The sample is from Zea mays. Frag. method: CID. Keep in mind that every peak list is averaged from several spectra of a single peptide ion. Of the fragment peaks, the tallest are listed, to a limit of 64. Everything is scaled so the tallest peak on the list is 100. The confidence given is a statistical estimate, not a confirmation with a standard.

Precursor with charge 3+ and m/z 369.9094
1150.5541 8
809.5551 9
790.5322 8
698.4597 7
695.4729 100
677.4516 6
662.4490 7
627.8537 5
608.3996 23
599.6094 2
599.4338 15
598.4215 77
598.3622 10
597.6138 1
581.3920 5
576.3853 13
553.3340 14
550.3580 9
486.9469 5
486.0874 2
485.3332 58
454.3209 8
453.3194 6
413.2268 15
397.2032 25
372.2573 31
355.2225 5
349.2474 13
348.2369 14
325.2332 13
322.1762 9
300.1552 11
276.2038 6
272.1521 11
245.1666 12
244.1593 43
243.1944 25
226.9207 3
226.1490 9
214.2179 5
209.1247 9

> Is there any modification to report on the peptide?
No modifications to list.

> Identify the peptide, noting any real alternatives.
  EAVIPILKPK - 0.99

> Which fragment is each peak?
226.1490 is y2-H2O, 244.1593 is y2, 245.1666 is y2 iso1, 272.1521 is a3, 300.1552 is b3, 348.2369 is y6^2, 355.2225 is y3-NH3, 372.2573 is y3, 413.2268 is b4, 454.3209 is y8^2, 485.3332 is y4, 581.3920 is y5-NH3, 598.4215 is y5, 599.4338 is y5 iso1, 695.4729 is y6

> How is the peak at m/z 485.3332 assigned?
It is y4 at m/z 485.3332: the last 4 residues (LKPK), charge 1+.

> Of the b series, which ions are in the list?
b3 and b4.